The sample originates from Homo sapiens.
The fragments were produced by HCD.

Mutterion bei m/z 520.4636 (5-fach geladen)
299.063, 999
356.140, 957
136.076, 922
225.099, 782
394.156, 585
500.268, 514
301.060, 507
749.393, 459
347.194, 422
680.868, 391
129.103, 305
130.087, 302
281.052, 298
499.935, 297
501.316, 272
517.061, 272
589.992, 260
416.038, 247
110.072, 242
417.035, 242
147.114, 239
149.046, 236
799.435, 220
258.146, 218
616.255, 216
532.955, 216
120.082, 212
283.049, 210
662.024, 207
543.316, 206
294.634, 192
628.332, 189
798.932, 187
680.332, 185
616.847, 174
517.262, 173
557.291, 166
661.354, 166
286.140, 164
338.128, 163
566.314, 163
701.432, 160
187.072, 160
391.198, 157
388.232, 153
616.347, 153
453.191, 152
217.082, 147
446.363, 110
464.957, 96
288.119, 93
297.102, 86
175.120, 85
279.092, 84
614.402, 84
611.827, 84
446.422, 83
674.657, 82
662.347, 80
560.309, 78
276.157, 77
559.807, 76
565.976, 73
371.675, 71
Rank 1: SHMPYTDAVVHEIQRYIDLLPT [probable]
Precursor error: -5.1 ppm
Species: Homo sapiens
Stretches of unproven order: S1-H2, T6-A8, Q14-T22
Annotated peaks:
y9^2+: 559.807
y10^2+: 616.347
y11^2+: 680.868
y12^2+: 749.393
y12^3+: 499.935
y13^2+: 798.932
y13^3+: 532.955
y14^3+: 565.976
b2: 225.099
b3: 356.140
b4: 453.191
b5: 616.255
b3-H2O: 338.128
p-NH3^5+: 517.061
imm(H): 110.072
imm(Y): 136.076
y12^3+ iso1: 500.268
p-NH3^5+ iso1: 517.262
y9^2+ iso1: 560.309
y10^2+ iso1: 616.847
y13^2+ iso1: 799.435